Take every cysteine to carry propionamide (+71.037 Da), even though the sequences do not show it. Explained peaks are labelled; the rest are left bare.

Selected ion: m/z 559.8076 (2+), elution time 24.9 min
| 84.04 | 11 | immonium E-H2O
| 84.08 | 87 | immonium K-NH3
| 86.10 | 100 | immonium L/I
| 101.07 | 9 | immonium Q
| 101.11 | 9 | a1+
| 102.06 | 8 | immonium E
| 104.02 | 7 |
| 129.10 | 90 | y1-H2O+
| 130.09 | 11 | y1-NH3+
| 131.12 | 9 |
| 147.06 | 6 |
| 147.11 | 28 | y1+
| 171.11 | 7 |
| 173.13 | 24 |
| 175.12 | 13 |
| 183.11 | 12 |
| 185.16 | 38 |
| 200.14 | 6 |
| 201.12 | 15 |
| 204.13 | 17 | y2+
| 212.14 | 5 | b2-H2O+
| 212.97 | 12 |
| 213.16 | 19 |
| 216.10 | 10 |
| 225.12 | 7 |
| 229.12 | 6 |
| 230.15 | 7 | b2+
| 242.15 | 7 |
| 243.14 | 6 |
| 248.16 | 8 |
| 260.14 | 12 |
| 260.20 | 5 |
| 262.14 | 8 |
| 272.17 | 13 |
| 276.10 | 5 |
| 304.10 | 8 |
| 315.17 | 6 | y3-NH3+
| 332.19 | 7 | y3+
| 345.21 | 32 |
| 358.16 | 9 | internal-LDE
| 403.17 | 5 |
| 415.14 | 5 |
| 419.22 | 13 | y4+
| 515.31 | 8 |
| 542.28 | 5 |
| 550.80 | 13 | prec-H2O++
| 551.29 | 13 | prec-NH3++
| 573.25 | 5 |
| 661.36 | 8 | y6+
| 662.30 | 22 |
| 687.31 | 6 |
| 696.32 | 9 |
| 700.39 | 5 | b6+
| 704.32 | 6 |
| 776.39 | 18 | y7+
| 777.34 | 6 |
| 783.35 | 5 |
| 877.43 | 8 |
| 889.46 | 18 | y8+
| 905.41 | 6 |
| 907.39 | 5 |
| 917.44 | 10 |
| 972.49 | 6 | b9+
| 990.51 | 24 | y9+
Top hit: KTLDELSQGK
Match probability: 0.99
Modified residues: none; Elemental formula: C47H83N13O18; Theoretical neutral mass: 1117.5979 Da; Mass error: +2.5 ppm; Explained intensity: 56%; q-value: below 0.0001; Protein: Epiplakin 1 (EPPK1, A0A3Q1LMV9); Residues: 1541-1550; Taxon: Bos taurus; Measured neutral mass: 1117.601 Da; Residues whose order the peaks leave open: E5-L6

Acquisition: The sample material stems from Bos taurus. Conditions of this sample: strain: German Holstein; material: kidney cortex and medulla; medium: total mixed ration, 15% crude protein. Proteins were cut into peptides with trypsin. Spectra from Q Exactive HF.